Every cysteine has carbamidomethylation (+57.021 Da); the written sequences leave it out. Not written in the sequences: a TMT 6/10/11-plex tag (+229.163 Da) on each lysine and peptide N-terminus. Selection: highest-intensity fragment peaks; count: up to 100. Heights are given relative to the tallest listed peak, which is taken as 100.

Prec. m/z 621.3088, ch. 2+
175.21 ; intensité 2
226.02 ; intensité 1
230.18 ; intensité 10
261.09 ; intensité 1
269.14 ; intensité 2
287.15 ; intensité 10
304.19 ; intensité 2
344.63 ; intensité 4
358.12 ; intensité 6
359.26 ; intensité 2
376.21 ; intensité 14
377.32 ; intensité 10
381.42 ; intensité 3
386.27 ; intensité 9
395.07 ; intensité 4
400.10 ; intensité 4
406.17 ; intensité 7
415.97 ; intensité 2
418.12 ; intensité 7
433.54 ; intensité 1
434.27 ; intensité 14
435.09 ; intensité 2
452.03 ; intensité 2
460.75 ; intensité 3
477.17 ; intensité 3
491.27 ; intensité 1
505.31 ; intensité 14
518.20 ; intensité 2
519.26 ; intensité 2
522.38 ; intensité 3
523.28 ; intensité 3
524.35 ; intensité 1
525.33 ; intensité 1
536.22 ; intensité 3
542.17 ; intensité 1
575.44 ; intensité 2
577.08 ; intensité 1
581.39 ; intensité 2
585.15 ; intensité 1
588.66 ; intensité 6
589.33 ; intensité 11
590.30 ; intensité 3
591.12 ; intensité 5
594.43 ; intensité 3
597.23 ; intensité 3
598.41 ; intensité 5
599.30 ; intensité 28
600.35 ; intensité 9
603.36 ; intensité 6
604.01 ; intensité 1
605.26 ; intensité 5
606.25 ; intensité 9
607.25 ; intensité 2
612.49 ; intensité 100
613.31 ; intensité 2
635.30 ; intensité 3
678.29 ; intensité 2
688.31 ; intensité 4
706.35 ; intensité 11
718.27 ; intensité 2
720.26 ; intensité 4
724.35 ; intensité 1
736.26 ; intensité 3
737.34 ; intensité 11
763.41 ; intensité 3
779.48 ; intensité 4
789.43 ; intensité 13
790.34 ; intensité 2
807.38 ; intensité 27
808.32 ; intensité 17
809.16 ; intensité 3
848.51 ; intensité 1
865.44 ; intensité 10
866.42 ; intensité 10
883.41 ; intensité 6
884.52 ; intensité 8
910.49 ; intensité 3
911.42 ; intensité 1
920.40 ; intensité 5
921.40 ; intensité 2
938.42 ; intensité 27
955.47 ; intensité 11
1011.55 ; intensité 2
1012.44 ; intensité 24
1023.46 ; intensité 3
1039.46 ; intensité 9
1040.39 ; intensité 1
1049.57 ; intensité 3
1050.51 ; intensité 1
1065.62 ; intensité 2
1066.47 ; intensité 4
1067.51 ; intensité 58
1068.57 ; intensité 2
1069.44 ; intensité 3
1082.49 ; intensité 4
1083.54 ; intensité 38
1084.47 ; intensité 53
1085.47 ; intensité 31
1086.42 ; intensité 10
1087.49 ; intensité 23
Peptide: GFANSTMER
Confidence: 99%
Other candidates: none
PTMs: only the fixed ones
Monoisotopic mass: 1240.6073 Da
Matched intensity: 46%
Cleavages seen: 7 of 8
Measured neutral mass: 1240.603 Da
Explained peaks:
175.21: y1 +R
304.19: y2 +E
536.22: y4 +TM
737.34: y6 +NS
808.32: y7 +A
955.47: y8 +F
287.15: b1 +G
434.27: b2 +F
505.31: b3 +A
706.35: b5 +NS
807.38: b6 +T
938.42: b7 +M
1067.51: b8 +E
418.12: y3-17
605.26: y5-18
606.25: y5-17
720.26: y6-17
688.31: b5-18
789.43: b6-18
920.40: b7-18
1049.57: b8-18
406.17: a2
910.49: a7
1039.46: a8
612.49: precursor-18^2+
435.09: b2 iso1
607.25: y5-17 iso1
809.16: y7 iso1
1068.57: b8 iso1

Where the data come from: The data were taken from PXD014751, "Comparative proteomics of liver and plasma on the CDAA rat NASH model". Origin (species): Rattus norvegicus. Digestion enzyme: trypsin. Recorded with CID fragmentation (instrument: Orbitrap Fusion Lumos). Low-resolution MS/MS; allow 0.5 m/z on fragment masses.